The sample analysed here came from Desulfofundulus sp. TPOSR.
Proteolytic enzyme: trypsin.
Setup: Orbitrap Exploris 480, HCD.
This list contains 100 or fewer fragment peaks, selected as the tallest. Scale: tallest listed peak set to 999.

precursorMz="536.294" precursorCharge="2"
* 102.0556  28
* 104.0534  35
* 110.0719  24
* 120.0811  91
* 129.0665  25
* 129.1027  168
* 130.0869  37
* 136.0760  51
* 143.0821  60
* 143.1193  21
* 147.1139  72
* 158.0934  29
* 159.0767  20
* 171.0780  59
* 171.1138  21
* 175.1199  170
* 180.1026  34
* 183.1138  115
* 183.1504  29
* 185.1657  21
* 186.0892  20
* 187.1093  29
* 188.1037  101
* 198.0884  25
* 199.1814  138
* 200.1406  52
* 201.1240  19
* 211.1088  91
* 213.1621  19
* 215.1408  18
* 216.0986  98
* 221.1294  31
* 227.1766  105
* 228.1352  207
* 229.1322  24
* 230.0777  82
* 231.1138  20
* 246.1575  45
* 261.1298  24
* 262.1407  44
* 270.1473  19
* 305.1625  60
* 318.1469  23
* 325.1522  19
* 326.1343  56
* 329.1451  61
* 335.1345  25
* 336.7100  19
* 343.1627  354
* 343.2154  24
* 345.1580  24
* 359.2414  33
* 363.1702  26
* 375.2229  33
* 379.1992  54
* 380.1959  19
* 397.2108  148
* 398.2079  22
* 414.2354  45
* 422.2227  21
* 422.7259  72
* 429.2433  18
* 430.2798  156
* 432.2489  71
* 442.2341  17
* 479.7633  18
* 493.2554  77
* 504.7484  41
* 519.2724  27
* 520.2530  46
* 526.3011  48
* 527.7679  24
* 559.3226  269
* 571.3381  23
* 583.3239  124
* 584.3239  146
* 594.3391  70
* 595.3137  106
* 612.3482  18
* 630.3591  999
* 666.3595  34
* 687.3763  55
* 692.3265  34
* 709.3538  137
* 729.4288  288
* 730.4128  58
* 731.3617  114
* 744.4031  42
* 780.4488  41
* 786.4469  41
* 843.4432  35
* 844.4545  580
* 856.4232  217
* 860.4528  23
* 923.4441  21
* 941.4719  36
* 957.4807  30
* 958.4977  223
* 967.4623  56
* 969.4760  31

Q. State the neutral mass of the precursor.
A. 1070.573 Da, from (m/z − 1.00728) × 2.

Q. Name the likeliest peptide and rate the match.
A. LNDVAEAIAR (prob. 99%)

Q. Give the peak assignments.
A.
immonium E: 102.0556
int. VA-CO: 143.1193
y1-NH3: 158.0934
int. VA: 171.1138
y1: 175.1199
a2: 200.1406
b2-NH3: 211.1088
b2: 228.1352
y2-NH3: 229.1322
int. ND: 230.0777
y2: 246.1575
b3-H2O: 325.1522
b3-NH3: 326.1343
int. NDV: 329.1451
b3: 343.1627
y3: 359.2414
a4: 414.2354
y4: 430.2798
b4: 442.2341
y5: 559.3226
y6-H2O: 612.3482
y6: 630.3591
y7: 729.4288
y8: 844.4545
y9-NH3: 941.4719
y9: 958.4977

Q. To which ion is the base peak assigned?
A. m/z 630.3591 is assigned as y6, that is, the last 6 residues (AEAIAR), charge 1+.

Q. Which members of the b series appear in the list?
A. b2, b3 and b4.

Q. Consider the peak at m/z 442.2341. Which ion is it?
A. The peak at m/z 442.2341 is b4: the first 4 residues (LNDV), charge 1+.

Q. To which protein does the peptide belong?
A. Glutamyl-tRNA reductase (hemA, A0A1M6L6Y1, Desulfofundulus thermosubterraneus), residues 259 to 268.